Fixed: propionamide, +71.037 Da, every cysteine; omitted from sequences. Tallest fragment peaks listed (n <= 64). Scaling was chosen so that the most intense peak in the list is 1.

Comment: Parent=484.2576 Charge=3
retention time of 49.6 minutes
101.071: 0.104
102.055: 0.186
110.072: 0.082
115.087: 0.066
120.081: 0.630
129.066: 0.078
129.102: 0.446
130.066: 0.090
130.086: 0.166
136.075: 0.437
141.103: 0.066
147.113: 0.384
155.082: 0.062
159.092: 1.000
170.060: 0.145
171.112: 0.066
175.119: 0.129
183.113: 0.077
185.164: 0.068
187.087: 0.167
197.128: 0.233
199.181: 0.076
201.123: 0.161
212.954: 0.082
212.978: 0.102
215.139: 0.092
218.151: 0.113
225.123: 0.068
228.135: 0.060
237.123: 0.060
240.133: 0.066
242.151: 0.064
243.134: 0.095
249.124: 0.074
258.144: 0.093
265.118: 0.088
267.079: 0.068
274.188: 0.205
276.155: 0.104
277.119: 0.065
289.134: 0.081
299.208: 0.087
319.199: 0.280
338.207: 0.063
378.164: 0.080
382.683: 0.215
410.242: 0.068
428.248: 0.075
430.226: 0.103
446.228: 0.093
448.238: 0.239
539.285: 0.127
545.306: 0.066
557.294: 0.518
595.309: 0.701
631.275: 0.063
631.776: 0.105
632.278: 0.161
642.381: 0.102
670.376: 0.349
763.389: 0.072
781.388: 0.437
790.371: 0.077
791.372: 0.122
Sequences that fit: {"KAVEEIWFETAK": "very strong"}
Elemental formula: C68H103N15O20 | Mass error: +0.4 ppm | Share of listed intensity explained: 66% | Bonds covered: 9 of 11 | Stretches of unproven order: K1-V3
Matched peaks:
101.071: 0.104 <n/a>
102.055: 0.186 <immonium E>
110.072: 0.082 <n/a>
115.087: 0.066 <n/a>
120.081: 0.630 <immonium F>
129.066: 0.078 <n/a>
129.102: 0.446 <y1-H2O>
130.066: 0.090 <n/a>
130.086: 0.166 <y1-NH3>
136.075: 0.437 <n/a>
141.103: 0.066 <b3-H2O(2+)>
147.113: 0.384 <y1>
155.082: 0.062 <n/a>
159.092: 1.000 <immonium W>
170.060: 0.145 <n/a>
171.112: 0.066 <internal AV>
175.119: 0.129 <n/a>
183.113: 0.077 <b2-NH3>
185.164: 0.068 <n/a>
187.087: 0.167 <n/a>
197.128: 0.233 <n/a>
199.181: 0.076 <n/a>
201.123: 0.161 <y2-NH3>
212.954: 0.082 <n/a>
212.978: 0.102 <n/a>
215.139: 0.092 <internal EI-CO>
218.151: 0.113 <y2>
225.123: 0.068 <internal EI-H2O>
228.135: 0.060 <n/a>
237.123: 0.060 <n/a>
240.133: 0.066 <n/a>
242.151: 0.064 <n/a>
243.134: 0.095 <internal EI>
249.124: 0.074 <internal FE-CO>
258.144: 0.093 <n/a>
265.118: 0.088 <n/a>
267.079: 0.068 <n/a>
274.188: 0.205 <n/a>
276.155: 0.104 <n/a>
277.119: 0.065 <internal FE>
289.134: 0.081 <n/a>
299.208: 0.087 <b3>
319.199: 0.280 <y3>
338.207: 0.063 <n/a>
378.164: 0.080 <internal FET>
382.683: 0.215 <y6-NH3(2+)>
410.242: 0.068 <b4-H2O>
428.248: 0.075 <b4>
430.226: 0.103 <y4-H2O>
446.228: 0.093 <n/a>
448.238: 0.239 <y4>
539.285: 0.127 <b5-H2O>
545.306: 0.066 <n/a>
557.294: 0.518 <b5>
595.309: 0.701 <y5>
631.275: 0.063 <n/a>
631.776: 0.105 <n/a>
632.278: 0.161 <n/a>
642.381: 0.102 <a6>
670.376: 0.349 <b6>
763.389: 0.072 <n/a>
781.388: 0.437 <y6>
790.371: 0.077 <n/a>
791.372: 0.122 <n/a>

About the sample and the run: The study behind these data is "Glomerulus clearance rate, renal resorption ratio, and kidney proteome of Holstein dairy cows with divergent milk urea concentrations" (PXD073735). The sample analysed here came from Bos taurus. Experimental condition: strain: German Holstein; material: kidney cortex and medulla; medium: total mixed ration, 15% crude protein. Protease used: trypsin. Spectra were acquired on Q Exactive HF.